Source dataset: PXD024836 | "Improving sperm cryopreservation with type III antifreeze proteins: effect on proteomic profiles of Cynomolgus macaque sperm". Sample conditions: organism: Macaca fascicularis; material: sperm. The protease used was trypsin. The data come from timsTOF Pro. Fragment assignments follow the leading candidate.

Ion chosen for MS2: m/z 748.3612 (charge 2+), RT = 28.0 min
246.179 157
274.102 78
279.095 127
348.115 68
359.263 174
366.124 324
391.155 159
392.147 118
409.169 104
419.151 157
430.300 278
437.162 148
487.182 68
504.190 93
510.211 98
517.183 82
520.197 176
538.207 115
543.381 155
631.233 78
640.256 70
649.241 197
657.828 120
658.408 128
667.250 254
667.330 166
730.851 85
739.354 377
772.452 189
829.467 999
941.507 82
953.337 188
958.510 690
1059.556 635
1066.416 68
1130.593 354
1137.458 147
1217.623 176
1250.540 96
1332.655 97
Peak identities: y2 at 246.179 | y3 at 359.263 | y4 at 430.300 | y5 at 543.381 | y6 at 658.408 | y7 at 772.452 | y8 at 829.467 | y9 at 958.510 | y10 at 1059.556 | y11 at 1130.593 | y12 at 1217.623 | y13 at 1332.655 | b2 at 279.095 | b3 at 366.124 | b4 at 437.162 | b5 at 538.207 | b6 at 667.250 | b9 at 953.337 | b10 at 1066.416 | b11 at 1137.458 | b12 at 1250.540 | y13-H2O^2 at 657.828 | b3-H2O at 348.115 | b4-H2O at 419.151 | b5-H2O at 520.197 | b6-H2O at 649.241 | a4 at 409.169 | a5 at 510.211 | precursor-H2O^2 at 739.354 | N(deam)SA internal at 274.102
Sequence: YN(deam)SATEGNDIALVK [0.98]
Modifications: deamidation on N2
Theoretical neutral mass: 1494.7202 Da
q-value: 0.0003
Order not fixed by the main ion series: V13-K14